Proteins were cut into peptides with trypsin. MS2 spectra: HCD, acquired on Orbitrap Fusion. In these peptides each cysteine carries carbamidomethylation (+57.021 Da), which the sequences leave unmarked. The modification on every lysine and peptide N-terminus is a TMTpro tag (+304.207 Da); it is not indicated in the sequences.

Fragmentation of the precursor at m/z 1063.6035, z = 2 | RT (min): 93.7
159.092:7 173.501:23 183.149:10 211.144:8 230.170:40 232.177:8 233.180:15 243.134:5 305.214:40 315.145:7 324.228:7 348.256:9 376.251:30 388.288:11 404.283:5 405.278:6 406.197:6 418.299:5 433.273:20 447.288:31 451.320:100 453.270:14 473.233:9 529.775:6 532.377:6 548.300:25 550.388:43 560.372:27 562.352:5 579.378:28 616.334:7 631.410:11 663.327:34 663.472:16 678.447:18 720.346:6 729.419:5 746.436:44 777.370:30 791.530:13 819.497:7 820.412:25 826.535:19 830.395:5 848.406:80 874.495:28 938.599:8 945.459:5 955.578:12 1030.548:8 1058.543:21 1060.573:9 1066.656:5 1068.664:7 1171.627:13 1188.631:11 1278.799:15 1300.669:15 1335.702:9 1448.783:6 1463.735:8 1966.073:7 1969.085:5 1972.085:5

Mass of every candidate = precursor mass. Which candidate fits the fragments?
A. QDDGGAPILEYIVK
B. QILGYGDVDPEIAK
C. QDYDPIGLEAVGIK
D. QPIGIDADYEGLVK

Select A (QDDGGAPILEYIVK). Series b and y, matched ions: 18 for A, 2 for B, 5 for C and 5 for D.

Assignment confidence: high, 99%
Ions assigned: 183.149 (PI-CO internal); 211.144 (PI internal); 243.134 (LE internal); 305.214 (intact tag); 324.228 (PIL internal); 405.278 (a1); 406.197 (LEY internal); 433.273 (b1); 451.320 (y1); 453.270 (PILE internal); 532.377 (y2-H2O); 548.300 (b2); 550.388 (y2); 616.334 (PILEY internal); 663.327 (b3); 663.472 (y3); 720.346 (b4); 729.419 (PILEYI internal); 777.370 (b5); 820.412 (a6); 826.535 (y4); 830.395 (b6-H2O); 848.406 (b6); 945.459 (b7); 955.578 (y5); 1030.548 (a8); 1058.543 (b8); 1068.664 (y6); 1171.627 (b9); 1278.799 (y8); 1300.669 (b10); 1463.735 (b11)